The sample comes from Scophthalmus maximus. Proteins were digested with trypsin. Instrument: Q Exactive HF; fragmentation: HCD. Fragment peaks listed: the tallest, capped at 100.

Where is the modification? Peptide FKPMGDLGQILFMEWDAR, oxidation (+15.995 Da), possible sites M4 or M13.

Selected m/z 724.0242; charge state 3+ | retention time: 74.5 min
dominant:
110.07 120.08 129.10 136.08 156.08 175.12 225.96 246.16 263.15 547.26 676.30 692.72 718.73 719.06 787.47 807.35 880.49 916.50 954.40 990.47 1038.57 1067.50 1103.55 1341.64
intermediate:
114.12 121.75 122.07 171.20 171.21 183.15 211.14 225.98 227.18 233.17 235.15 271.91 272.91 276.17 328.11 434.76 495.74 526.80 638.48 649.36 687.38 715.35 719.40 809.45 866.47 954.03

y6 at 807.35, b9 at 990.47 and y8 at 1067.50 can be explained by M4 but not by M13. Position of the modification: M4. Written out: FKPM[Oxidation]GDLGQILFMEWDAR.

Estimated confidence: probable, 95%
Annotated peaks: 120.08 immonium F | 175.12 y1 | 227.18 int. IL | 246.16 y2 | 276.17 b2 | 495.74 b9^2 | 547.26 y4 | 676.30 y5 | 807.35 y6 | 990.47 b9 | 1067.50 y8 | 1103.55 b10